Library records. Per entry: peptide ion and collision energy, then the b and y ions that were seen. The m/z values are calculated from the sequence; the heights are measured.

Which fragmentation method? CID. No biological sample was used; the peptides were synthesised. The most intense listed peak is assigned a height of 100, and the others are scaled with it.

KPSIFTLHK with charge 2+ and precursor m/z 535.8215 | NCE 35
226.155	22	b(2)
284.172	9	y(2)
397.256	3	y(3)
423.248	3	y(7)^2+
426.271	12	b(4)
462.769	41	b(8)^2+
471.774	100	y(8)^2+
498.303	9	y(4)
573.340	6	b(5)
645.372	19	y(5)
674.387	6	b(6)
758.456	12	y(6)
787.471	25	b(7)
845.488	41	y(7)
924.530	53	b(8)
942.541	88	y(8)

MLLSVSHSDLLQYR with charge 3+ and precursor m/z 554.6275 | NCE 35
245.132	8	b(2)
338.182	1	y(2)
358.216	2	b(3)
466.241	4	y(3)
485.737	1	b(9)^2+
516.267	1	y(8)^2+
542.279	3	b(10)^2+
579.325	3	y(4)
598.821	2	b(11)^2+
609.317	3	y(10)^2+
652.833	13	y(11)^2+
662.850	1	b(12)^2+
709.375	100	y(12)^2+
765.917	16	y(13)^2+

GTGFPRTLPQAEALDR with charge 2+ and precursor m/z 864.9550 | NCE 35
290.146	2	y(2)
363.166	2	b(4)
403.230	2	y(3)
450.233	2	y(8)^2+
464.256	1	b(9)^2+
474.267	36	y(4)
528.285	3	b(10)^2+
557.299	2	y(10)^2+
563.804	2	b(11)^2+
603.310	6	y(5)
616.320	8	b(6)
628.325	6	b(12)^2+
635.349	3	y(11)^2+
663.844	7	b(13)^2+
674.347	6	y(6)
683.875	29	y(12)^2+
717.368	6	b(7)
720.386	2	b(14)^2+
757.410	8	y(13)^2+
777.899	4	b(15)^2+
785.920	10	y(14)^2+
802.405	10	y(7)
830.452	29	b(8)
836.444	5	y(15)^2+
899.458	60	y(8)
927.505	1	b(9)
1012.542	22	y(9)
1055.563	12	b(10)
1113.590	34	y(10)
1126.600	8	b(11)
1255.643	57	b(12)
1326.680	9	b(13)
1439.764	7	b(14)
1554.791	100	b(15)

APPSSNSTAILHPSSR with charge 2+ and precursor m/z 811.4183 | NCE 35
262.151	1	y(2)
349.183	2	y(3)
353.182	2	b(4)
440.214	4	b(5)
446.236	90	y(4)
534.793	1	y(10)^2+
554.257	3	b(6)
583.295	62	y(5)
635.331	6	y(12)^2+
637.330	2	b(13)^2+
641.289	4	b(7)
678.847	3	y(13)^2+
680.846	2	b(14)^2+
696.379	47	y(6)
724.362	5	b(15)^2+
727.373	50	y(14)^2+
742.337	6	b(8)
775.900	93	y(15)^2+
880.500	15	y(8)
926.458	23	b(10)
981.548	12	y(9)
1039.542	34	b(11)
1068.580	11	y(10)
1176.601	100	b(12)
1182.623	11	y(11)
1269.655	7	y(12)
1273.654	2	b(13)
1356.687	9	y(13)
1447.718	2	b(15)
1453.739	40	y(14)

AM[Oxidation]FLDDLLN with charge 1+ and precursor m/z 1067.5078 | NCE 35
479.232	2	b(4)
594.259	7	b(5)
702.367	1	y(6)
709.286	8	b(6)
822.370	42	b(7)
849.435	6	y(7)
935.454	100	b(8)

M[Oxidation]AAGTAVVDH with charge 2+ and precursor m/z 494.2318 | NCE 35
156.077	14	y(1)
219.080	50	b(2)
271.104	6	y(2)
290.117	29	b(3)
347.138	5	b(4)
370.172	19	y(3)
385.196	1	y(8)^2+
420.714	2	y(9)^2+
448.186	8	b(5)
469.241	15	y(4)
519.223	4	b(6)
540.278	24	y(5)
618.292	6	b(7)
641.325	15	y(6)
698.347	100	y(7)
717.360	3	b(8)
769.384	69	y(8)
832.387	8	b(9)
840.421	6	y(9)

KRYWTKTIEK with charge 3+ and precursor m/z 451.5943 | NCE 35
147.113	16	y(1)
276.155	5	y(2)
309.695	8	y(5)^2+
317.677	5	b(4)^2+
360.219	5	y(6)^2+
368.200	8	b(5)^2+
389.239	8	y(3)
432.248	38	b(6)^2+
482.772	5	b(7)^2+
490.287	30	y(4)
534.790	5	y(8)^2+
539.314	22	b(8)^2+
603.835	100	b(9)^2+
612.840	51	y(9)^2+
618.382	8	y(5)
634.346	5	b(4)
719.430	5	y(6)
735.394	5	b(5)

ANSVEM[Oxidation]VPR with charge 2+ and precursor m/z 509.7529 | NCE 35
175.119	6	y(1)
186.087	9	b(2)
272.172	29	y(2)
273.119	9	b(3)
371.240	6	y(3)
372.188	6	b(4)
417.213	14	y(7)^2+
474.234	11	y(8)^2+
501.230	63	b(5)
518.276	11	y(4)
647.318	100	y(5)
648.266	94	b(6)
746.387	17	y(6)
747.334	17	b(7)
833.419	29	y(7)
844.387	3	b(8)

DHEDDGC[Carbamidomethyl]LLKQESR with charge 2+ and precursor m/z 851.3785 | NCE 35
253.093	5	b(2)
262.151	6	y(2)
382.136	7	b(3)
391.194	4	y(3)
497.163	15	b(4)
519.252	11	y(4)
545.787	3	y(9)^2+
603.301	3	y(10)^2+
612.190	26	b(5)
647.347	19	y(5)
660.814	3	y(11)^2+
669.211	2	b(6)
725.336	13	y(12)^2+
760.431	13	y(6)
793.865	100	y(13)^2+
829.242	11	b(7)
873.515	7	y(7)
942.326	7	b(8)
1033.546	4	y(8)
1055.410	15	b(9)
1090.567	55	y(9)
1183.505	4	b(10)
1205.594	22	y(10)
1320.621	13	y(11)
1440.606	7	b(12)
1449.664	7	y(12)
1527.638	1	b(13)

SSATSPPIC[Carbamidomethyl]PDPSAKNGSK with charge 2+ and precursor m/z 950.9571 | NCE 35
405.209	3	y(4)
533.304	3	y(5)
604.341	1	y(6)
685.840	3	y(13)^2+
734.367	100	y(14)^2+
741.378	7	b(8)
748.856	1	b(15)^2+
777.883	11	y(15)^2+
788.426	88	y(8)
828.406	3	y(16)^2+
863.925	5	y(17)^2+
877.904	2	b(18)^2+
901.408	11	b(9)
903.453	2	y(9)
907.441	3	y(18)^2+
1000.506	19	y(10)
1113.488	28	b(11)
1160.536	18	y(11)
1368.610	1	b(14)
1370.673	10	y(13)
1467.726	24	y(14)
1496.705	1	b(15)
1554.758	2	y(15)

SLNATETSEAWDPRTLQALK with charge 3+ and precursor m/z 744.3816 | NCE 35
286.692	2	y(5)^2+
315.166	3	b(3)
386.203	6	b(4)
415.266	3	y(7)^2+
459.293	2	y(4)
463.793	53	y(8)^2+
487.251	6	b(5)
521.306	12	y(9)^2+
572.377	1	y(5)
614.346	15	y(10)^2+
616.294	8	b(6)
649.864	16	y(11)^2+
673.424	8	y(6)
714.386	16	y(12)^2+
717.341	15	b(7)
757.902	19	y(13)^2+
804.373	3	b(8)
808.426	48	y(14)^2+
829.525	9	y(7)
830.384	7	b(15)^2+
872.947	52	y(15)^2+
886.926	1	b(16)^2+
923.471	83	y(16)^2+
926.578	6	y(8)
933.416	5	b(9)
950.955	5	b(17)^2+
958.989	40	y(17)^2+
986.474	16	b(18)^2+
1004.453	2	b(10)
1016.011	100	y(18)^2+
1043.016	4	b(19)^2+
1072.553	2	y(19)^2+
1190.532	4	b(11)
1227.684	1	y(10)
1305.559	3	b(12)

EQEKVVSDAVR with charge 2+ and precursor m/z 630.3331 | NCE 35
258.108	8	b(2)
274.187	1	y(2)
323.680	2	y(6)^2+
345.224	42	y(3)
357.195	3	b(6)^2+
387.151	5	b(3)
437.261	17	y(8)^2+
460.251	10	y(4)
493.743	2	b(9)^2+
501.783	12	y(9)^2+
515.246	6	b(4)
543.277	1	b(10)^2+
547.283	52	y(5)
565.812	10	y(10)^2+
614.314	18	b(5)
646.352	100	y(6)
713.383	8	b(6)
745.420	72	y(7)
873.515	31	y(8)
915.442	19	b(8)
986.479	1	b(9)
1002.558	24	y(9)
1085.547	2	b(10)
1130.616	3	y(10)

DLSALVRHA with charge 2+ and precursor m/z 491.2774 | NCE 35
227.114	13	y(2)
229.118	22	b(2)
298.187	23	y(5)^2+
316.150	10	b(3)
333.706	10	y(6)^2+
377.222	100	y(7)^2+
378.224	11	b(7)^2+
383.215	32	y(3)
387.187	11	b(4)
433.764	36	y(8)^2+
446.754	43	b(8)^2+
482.283	90	y(4)
500.271	8	b(5)
595.367	55	y(5)
599.340	6	b(6)
666.405	34	y(6)
753.437	58	y(7)
755.441	37	b(7)